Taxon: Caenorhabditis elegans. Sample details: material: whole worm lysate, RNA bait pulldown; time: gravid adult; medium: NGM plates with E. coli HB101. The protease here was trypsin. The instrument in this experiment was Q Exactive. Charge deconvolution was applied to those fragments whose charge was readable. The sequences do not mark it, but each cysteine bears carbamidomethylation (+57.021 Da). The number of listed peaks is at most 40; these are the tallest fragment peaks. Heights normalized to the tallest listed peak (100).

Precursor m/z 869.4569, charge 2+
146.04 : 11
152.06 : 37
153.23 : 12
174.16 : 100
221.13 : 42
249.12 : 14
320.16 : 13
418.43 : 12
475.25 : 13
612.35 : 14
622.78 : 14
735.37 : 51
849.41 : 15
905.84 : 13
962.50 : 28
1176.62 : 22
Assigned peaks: 735.37 (y6), 849.41 (y7 +N), 962.50 (y8 +L), 1176.62 (y10 +TI), 249.12 (b2 +TF), 320.16 (b3 +A), 221.13 (a2)
Matches:
1) TFAELTILNPEQAYK (confidence 90%)
Calculated mass: 1736.8985 Da
Precursor error: +0.4 ppm
Bonds covered: 6 of 14
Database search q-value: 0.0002
Species: Caenorhabditis elegans
Measured neutral mass: 1736.899 Da
Order not shown by the fragments: T1-F2, E4-L5, T6-I7, P10-K15